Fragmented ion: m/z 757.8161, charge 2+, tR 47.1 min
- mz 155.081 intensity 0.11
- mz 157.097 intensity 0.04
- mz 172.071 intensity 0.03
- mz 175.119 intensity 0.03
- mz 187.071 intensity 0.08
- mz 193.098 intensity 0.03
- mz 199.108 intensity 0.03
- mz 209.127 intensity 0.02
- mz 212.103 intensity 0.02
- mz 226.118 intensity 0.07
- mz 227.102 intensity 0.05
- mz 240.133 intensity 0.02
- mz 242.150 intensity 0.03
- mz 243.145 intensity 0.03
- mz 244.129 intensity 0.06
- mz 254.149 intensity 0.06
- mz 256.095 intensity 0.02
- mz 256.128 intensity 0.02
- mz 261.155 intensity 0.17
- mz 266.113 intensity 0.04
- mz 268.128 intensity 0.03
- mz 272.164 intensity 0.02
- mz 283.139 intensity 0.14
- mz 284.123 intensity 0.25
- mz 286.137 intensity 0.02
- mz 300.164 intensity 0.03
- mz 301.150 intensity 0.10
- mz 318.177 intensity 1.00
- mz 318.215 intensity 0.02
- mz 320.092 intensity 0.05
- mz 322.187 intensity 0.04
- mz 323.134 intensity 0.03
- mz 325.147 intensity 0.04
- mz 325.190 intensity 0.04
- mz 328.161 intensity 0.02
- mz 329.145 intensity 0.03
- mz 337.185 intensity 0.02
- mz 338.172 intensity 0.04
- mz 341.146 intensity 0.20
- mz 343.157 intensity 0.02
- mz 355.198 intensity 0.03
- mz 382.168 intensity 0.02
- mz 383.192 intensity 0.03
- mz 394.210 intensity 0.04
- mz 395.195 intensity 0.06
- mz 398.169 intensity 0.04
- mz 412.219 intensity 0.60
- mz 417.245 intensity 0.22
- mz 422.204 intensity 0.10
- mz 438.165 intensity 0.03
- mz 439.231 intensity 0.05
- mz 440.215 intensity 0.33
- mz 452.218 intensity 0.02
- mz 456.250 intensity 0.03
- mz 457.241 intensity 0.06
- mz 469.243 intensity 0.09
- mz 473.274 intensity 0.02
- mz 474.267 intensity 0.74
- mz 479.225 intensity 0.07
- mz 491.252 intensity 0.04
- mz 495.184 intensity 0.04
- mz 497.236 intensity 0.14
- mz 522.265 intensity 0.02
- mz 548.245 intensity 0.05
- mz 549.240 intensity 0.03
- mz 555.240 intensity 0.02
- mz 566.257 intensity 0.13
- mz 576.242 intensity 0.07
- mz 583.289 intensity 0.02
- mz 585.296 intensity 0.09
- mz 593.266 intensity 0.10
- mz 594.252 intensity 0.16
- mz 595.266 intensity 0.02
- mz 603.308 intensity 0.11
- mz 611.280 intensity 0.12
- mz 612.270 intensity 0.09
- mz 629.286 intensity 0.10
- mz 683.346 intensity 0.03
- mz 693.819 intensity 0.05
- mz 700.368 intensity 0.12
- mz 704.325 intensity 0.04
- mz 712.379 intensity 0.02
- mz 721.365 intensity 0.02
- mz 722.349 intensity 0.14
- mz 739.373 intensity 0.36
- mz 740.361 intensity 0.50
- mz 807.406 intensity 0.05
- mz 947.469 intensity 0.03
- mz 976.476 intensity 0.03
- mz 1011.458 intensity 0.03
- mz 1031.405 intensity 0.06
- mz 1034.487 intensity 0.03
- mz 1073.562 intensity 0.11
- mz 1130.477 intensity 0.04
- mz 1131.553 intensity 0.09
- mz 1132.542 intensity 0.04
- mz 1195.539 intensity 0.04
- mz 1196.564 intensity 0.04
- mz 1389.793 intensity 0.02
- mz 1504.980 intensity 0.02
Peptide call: GDM[Oxidation]PSGM[Oxidation]GEIGEFR
ID confidence: 90%
Modified residues: oxidation on M3 and oxidation on M7; Chemical formula: C61H95N17O24S2; Calculated mass: 1513.6177 Da; Precursor error: -0.1 ppm; Source protein: Methylenetetrahydrofolate reductase (metF, Q1LS18); Organism: Cupriavidus metallidurans; Order taken from the database: G1-M3, P4-S5, G6-M7, G8-E12
Ions assigned:
175.119 → y1
256.095 → b3-CH4SO
320.092 → b3
322.187 → y2
395.195 → y7-H2O 2+
807.406 → y7
1011.458 → y9
1034.487 → y10-CH4SO
1195.539 → y11

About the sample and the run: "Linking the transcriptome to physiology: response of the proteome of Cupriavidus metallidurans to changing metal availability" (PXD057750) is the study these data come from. Sample source (organism): Cupriavidus metallidurans CH34. Conditions of this sample: medium: Tris-buffered mineral salt medium with sodium gluconate. Proteolysis: trypsin. Run on Orbitrap Exploris 480, fragmented with HCD.